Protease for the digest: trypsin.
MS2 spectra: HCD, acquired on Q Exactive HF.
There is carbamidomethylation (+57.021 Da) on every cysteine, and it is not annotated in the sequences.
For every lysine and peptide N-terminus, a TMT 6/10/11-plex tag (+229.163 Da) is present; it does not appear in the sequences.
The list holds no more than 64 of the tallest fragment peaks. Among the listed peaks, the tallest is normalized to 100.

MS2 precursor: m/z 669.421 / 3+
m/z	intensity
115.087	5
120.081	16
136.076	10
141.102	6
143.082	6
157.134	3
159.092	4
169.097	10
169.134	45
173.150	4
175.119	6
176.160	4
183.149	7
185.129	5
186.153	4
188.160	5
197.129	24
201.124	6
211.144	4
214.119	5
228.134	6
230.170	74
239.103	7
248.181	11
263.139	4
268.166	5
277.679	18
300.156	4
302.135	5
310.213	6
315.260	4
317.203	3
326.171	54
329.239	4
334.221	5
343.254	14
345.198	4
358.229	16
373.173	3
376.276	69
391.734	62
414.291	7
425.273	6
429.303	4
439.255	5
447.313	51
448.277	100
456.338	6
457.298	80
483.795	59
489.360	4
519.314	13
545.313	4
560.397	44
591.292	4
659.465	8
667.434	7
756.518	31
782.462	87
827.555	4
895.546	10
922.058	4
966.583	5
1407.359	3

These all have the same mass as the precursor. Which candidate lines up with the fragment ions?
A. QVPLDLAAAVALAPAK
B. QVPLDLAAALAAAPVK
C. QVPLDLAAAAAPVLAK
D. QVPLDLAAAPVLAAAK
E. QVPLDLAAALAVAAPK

Pick C, QVPLDLAAAAAPVLAK.

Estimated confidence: 99%
Annotated peaks:
- y_1 +K, 376.276
- y_2 +A, 447.313
- y_3 +L, 560.397
- y_4 +V, 659.465
- y_5 +P, 756.518
- y_6 +A, 827.555
- b_1 +Q, 358.229
- b_2 +V, 457.298
- b_4 +PL, 667.434
- b_5 +D, 782.462
- b_6 +L, 895.546
- b_7 +A, 966.583
- a_2, 429.303
- int. AAA, 214.119
- int. APV, 268.166
- int. DLA, 300.156
- int. VPL, 310.213
- int. PLD, 326.171
- int. PLDL, 439.255
- whole tag, 230.170